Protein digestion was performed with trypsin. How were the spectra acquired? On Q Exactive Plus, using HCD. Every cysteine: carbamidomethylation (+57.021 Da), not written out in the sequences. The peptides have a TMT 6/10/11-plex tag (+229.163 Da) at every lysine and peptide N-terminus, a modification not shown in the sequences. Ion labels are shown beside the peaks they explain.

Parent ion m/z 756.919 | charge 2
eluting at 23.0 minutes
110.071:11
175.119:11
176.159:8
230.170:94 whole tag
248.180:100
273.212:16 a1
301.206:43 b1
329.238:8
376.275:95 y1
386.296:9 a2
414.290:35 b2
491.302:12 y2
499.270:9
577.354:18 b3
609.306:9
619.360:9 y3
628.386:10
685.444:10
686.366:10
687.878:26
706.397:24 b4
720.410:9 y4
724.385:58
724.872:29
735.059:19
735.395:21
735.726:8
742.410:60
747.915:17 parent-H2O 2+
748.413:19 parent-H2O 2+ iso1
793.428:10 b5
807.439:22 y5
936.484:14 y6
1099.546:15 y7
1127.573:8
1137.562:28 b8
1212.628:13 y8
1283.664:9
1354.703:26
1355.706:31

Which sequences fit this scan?
ALYESTQDK
Match confidence: 99%

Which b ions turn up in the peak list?
b1, b2, b3, b4, b5 and b8.

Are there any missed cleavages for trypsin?
The peptide contains none.